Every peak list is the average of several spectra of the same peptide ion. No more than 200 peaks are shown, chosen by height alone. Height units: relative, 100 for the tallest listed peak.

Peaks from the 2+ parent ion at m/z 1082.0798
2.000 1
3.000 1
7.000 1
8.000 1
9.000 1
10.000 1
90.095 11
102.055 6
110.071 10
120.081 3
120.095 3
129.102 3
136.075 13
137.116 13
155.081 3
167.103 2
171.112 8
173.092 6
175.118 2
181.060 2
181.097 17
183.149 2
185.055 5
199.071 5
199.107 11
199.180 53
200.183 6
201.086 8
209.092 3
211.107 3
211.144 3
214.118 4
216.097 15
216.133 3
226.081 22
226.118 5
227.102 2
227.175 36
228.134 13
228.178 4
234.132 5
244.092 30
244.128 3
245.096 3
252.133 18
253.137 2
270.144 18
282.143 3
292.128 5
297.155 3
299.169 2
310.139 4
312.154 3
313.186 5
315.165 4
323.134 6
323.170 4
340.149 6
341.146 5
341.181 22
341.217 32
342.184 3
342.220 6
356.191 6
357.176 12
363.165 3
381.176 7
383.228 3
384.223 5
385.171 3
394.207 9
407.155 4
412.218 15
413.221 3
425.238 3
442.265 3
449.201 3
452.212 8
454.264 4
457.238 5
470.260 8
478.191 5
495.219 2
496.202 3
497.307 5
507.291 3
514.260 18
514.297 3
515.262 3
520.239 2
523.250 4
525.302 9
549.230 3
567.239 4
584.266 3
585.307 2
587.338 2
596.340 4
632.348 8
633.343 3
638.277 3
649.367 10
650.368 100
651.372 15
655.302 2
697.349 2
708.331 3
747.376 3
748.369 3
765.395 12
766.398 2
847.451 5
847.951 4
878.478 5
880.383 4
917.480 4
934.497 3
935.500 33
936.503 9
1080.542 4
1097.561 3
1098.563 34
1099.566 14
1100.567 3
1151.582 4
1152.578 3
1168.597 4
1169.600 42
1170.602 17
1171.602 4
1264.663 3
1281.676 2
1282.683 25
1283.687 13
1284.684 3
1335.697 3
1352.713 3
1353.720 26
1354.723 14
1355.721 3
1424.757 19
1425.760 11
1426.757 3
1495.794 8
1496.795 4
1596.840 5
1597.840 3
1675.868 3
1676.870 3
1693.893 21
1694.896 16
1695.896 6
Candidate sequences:
#1 IINEPTAAALAYGLDK(+8)GTGNR(+10)	near certain, 99%
Modified residues: a heavy SILAC label on K16 and a heavy SILAC label on R21
Calculated monoisotopic mass: 2162.1450 Da
Share of listed intensity explained: 78%
Protein: Chaperone protein DnaK (dnaK, P0A6Y8)
Residues: 168-188
Taxon: Escherichia coli
Order taken from the database: N20-R21
Ions assigned: y6 at 650.368 | a2 at 199.180 | y11 at 1169.600 | b2 at 227.175 | y10 at 1098.563 | y9 at 935.500 | b3 at 341.217 | internal-NE at 244.092 | y13 at 1353.720 | y12 at 1282.683 | internal-PTAA at 341.181 | internal-NE-18 at 226.081 | y17 at 1693.893 | y14 at 1424.757 | internal-PTA at 270.144 | y5 at 514.260 | internal-PTA-18 at 252.133 | y11 M+1 at 1170.602 | internal-PT-18 at 181.097 | y17 M+1 at 1694.896 | internal-PTAAA at 412.218 | y6 M+1 at 651.372 | internal-GTG at 216.097 | y13 M+1 at 1354.723 | y10 M+1 at 1099.566 | internal-IN at 228.134 | Y immonium at 136.075 | y12 M+1 at 1283.687 | y7 at 765.395 | internal-INE at 357.176 | internal-PT at 199.107 | y14 M+1 at 1425.760 | y9 M+1 at 936.503 | internal-PTAAAL at 525.302 | internal-GL at 171.112 | b4 at 470.260 | y15 at 1495.794 | E immonium at 102.055 | internal-NEP-18 at 323.134 | internal-TA at 173.092 | b3 M+1 at 342.220 | a2 M+1 at 200.183 | y3 at 356.191 | y17 M+2 at 1695.896 | internal-AYG at 292.128 | internal-NEP at 341.146 | y8 at 878.478 | y16 at 1596.840 | internal-TAA-18 at 226.118 | y17^2 at 847.451 | y4 at 457.238 | y15 M+1 at 1496.795 | y11-18 at 1151.582 | internal-AAA at 214.118 | b2 M+1 at 228.178 | y11 M+2 at 1171.602 | internal-TAAA at 315.165 | y17^2 M+1 at 847.951 | y16 M+1 at 1597.840 | y13 M+2 at 1355.721 | y6-17 at 633.343 | internal-TAA at 244.128 | internal-PTAA M+1 at 342.184 | a4 at 442.265 | y2-17 at 282.143 | y11-18 M+1 at 1152.578 | y14 M+2 at 1426.757 | internal-TA-18 at 155.081 | internal-PTAAA M+1 at 413.221 | y12-18 at 1264.663 | internal-EP-18 at 209.092 | y7-17 at 748.369 | y5 M+1 at 515.262 | internal-NE M+1 at 245.096 | internal-YGLD at 449.201 | y12 M+2 at 1284.684 | y10 M+2 at 1100.567 | y7 M+1 at 766.398 | y2 at 299.169 | y11^2 at 585.307 | internal-EP at 227.102 | internal-PTA-18 M+1 at 253.137

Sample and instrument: The sample derives from Escherichia coli. MS2 fragmentation method: HCD.